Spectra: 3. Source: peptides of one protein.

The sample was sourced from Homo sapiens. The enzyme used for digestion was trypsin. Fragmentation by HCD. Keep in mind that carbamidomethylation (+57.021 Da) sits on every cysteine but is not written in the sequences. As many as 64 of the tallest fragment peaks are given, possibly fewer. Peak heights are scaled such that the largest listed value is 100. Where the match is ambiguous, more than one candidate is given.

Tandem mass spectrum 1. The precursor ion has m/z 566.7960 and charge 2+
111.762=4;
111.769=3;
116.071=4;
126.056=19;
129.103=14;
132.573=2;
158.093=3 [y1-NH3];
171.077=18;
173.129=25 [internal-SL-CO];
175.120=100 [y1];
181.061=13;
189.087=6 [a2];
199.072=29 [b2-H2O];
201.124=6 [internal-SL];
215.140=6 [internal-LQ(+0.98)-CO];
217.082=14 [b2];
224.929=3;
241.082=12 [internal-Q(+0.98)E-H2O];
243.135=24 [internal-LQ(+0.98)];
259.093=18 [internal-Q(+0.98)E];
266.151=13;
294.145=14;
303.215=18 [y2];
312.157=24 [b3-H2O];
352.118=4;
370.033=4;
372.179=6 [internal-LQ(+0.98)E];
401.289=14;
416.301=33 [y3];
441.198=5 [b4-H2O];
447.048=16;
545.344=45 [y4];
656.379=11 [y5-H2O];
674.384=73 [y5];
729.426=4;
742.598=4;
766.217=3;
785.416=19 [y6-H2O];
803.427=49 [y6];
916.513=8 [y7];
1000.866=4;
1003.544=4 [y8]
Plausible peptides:
1. ESLQ(+0.98)EELKR (prob. 0.99)

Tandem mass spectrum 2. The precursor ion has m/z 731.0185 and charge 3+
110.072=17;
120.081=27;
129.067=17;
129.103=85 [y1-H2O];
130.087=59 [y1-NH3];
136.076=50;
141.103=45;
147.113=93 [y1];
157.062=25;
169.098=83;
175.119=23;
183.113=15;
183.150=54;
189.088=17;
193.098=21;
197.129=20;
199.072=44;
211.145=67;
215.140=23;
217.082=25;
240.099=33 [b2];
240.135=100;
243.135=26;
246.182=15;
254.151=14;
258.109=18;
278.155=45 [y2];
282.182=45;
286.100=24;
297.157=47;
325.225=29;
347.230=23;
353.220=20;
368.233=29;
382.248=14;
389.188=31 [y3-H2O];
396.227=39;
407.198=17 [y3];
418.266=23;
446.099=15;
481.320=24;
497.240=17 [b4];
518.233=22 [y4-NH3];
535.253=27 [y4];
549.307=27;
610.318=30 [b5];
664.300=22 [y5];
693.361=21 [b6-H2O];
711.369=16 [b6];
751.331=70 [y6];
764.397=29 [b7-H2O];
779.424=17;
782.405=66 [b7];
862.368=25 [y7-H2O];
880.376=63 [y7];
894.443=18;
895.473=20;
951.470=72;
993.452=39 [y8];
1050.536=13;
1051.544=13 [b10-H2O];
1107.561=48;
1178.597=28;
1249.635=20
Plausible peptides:
1. (-17.03)-QQKEITALSSEIESEQEMK (prob. 0.99)

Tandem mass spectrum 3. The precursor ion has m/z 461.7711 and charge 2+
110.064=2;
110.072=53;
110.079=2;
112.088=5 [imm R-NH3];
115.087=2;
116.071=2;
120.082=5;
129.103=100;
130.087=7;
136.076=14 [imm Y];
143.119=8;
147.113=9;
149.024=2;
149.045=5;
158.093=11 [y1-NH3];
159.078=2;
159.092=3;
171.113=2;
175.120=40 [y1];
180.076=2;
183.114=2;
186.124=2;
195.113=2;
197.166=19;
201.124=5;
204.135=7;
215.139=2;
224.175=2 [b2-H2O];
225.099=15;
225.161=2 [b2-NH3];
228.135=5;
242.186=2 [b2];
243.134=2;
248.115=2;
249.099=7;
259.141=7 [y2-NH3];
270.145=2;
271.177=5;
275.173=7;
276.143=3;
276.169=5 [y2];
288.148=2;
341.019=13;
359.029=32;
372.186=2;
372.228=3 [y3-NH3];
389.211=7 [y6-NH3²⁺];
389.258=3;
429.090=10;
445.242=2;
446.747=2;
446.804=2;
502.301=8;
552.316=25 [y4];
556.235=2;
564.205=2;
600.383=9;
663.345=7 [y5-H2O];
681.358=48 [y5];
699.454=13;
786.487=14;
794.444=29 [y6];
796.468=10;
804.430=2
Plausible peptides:
1. KIQ(+0.98)YLTR (prob. 0.99)

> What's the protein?
Butyrophilin subfamily 3 member A2 (BTN3A2, P78410).

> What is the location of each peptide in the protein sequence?
QQKEITALSSEIESEQEMK (273-291), ESLQEELKR (306-314), KIQYLTR (316-322).

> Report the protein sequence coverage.
The covered part amounts to 35 of 334 residues (10%).